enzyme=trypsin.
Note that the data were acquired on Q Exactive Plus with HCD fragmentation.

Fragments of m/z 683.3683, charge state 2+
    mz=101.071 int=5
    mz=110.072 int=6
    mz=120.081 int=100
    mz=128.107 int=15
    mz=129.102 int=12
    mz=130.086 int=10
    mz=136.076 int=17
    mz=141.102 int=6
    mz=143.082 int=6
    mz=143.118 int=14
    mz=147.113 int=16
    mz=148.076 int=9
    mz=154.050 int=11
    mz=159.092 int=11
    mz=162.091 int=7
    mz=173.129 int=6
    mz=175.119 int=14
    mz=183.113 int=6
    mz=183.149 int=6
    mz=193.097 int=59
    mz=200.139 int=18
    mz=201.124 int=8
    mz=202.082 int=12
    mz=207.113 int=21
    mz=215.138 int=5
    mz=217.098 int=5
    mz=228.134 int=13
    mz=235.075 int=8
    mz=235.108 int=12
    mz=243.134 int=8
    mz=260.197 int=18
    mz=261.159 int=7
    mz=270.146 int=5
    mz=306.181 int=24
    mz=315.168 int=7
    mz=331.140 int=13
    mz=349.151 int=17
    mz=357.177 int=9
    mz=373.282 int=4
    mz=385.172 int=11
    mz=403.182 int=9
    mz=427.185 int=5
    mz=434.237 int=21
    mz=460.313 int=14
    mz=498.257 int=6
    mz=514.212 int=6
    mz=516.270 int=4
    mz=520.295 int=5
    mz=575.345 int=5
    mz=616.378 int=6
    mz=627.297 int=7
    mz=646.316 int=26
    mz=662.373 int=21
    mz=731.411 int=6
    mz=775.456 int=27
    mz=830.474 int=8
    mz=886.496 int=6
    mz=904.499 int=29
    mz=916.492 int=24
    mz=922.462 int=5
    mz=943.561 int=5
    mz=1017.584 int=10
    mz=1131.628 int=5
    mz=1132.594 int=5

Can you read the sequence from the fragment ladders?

The precursor sits at m/z 683.3683 with charge 2+, so the neutral mass is 1364.722 Da.

y ladder (C-terminus first), start = water + proton (19.018):
y1 147.113: +128.095 = K
y2 260.197: +113.084 = L/I
y3 373.282: +113.085 = L/I
y4 460.313: +87.031 = S
y5 575.345: +115.032 = D
y6 662.373: +87.028 = S
y7 775.456: +113.083 = L/I
y8 904.499: +129.043 = E
y9 1017.584: +113.085 = L/I
y10 1131.628: +114.044 = N
Remainder from the last y ion to MH+: 234.10 = a gap that could be A + Y, or F + S, or H + P

b ladder from the N-terminus, baseline proton = 1.007:
b2 235.108: +234.101 = a gap that could be A + Y, or F + S, or H + P
b3 349.151: +114.043 = N

Reading, N- to C-terminus: [gap 234.101]NLELSDSLLK (unresolved stretches are given as masses). Any L could be I.

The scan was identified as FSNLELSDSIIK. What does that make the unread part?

Gap 234.101 -> FS (234.100)
Peptide mass: 1364.719 Da (calculated).

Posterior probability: 0.99
Peaks accounted for: 120.081 imm. F | 129.102 y1-18 | 130.086 y1-17 | 147.113 y1 | 173.129 int(LS-28) | 183.113 int(LS-18) | 200.139 int(NL-28) | 201.124 int(LS) | 202.082 int(SN) | 207.113 a2 | 215.138 int(LE-28) | 217.098 b2-18 | 228.134 int(NL) | 235.108 b2 | 243.134 int(LE) | 260.197 y2 | 315.168 int(SNL) | 331.140 b3-18 | 349.151 b3 | 357.177 int(NLE) | 373.282 y3 | 403.182 int(LSDS) | 460.313 y4 | 575.345 y5 | 662.373 y6 | 775.456 y7 | 886.496 y8-18 | 904.499 y8 | 1017.584 y9 | 1131.628 y10